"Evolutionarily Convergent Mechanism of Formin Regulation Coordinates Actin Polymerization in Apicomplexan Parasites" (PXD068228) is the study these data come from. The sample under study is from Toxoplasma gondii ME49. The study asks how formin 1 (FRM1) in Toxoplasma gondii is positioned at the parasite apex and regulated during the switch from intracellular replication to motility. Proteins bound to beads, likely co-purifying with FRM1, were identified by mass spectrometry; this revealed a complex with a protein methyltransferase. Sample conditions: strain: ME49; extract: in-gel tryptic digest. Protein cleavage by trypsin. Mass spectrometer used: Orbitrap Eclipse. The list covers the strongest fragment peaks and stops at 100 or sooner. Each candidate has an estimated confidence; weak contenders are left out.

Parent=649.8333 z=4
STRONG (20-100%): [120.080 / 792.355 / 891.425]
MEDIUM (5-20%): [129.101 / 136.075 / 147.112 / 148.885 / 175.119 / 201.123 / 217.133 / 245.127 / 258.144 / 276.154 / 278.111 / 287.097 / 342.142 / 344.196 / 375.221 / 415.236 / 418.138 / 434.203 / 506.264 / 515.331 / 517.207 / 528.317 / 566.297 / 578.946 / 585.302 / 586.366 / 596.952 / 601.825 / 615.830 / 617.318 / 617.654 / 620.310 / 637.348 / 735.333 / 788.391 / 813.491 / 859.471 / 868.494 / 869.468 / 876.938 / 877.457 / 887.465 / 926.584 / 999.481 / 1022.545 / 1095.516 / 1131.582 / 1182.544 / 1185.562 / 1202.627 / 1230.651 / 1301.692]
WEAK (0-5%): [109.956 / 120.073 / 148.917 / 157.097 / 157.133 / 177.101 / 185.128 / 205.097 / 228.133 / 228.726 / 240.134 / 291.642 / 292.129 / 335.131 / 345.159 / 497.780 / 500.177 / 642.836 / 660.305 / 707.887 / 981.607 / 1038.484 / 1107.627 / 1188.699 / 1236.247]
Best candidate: VGYNPEKVPFVAISGFVGDNMVEK [confident]
PTMs: none; Chemical formula: C119H182N28O35S; Precursor error: -0.1 ppm; Intensity explained: 65%; Backbone bonds with an ion: 19 of 23; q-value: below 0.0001; Species: Toxoplasma gondii; Neutral mass: 2595.304 Da; Order not shown by the fragments: V1-G2, Y3-N4, P5-E6, P9-F10
Interpreted peaks:
792.36	y7+
120.08	F immonium
891.43	y8+
887.47	b8+
615.83	b11++
136.08	Y immonium
434.20	b4+
1301.69	b12+
735.33	y6+
620.31	y5+
129.10	a2+
859.47	a8+
566.30	b10++
344.20	int. VPF
1131.58	b10+
245.13	y4-NH3++
276.15	y2+
1182.54	y11+
1095.52	y10+
201.12	int. IS
375.22	y3+
418.14	int. GDNM
788.39	b7+
415.24	int. PFVA
147.11	y1+
506.26	y4+
287.10	int. GDN
258.14	y2-H2O+
1230.65	b11+
528.32	int. PFVAI
660.31	b6+
185.13	int. AI
642.84	b12-NH3++
707.89	b13++
1038.48	y9+
157.13	int. AI-CO
205.10	int. GF
292.13	int. SGF
345.16	int. NMV
177.10	int. GF-CO
157.10	b2+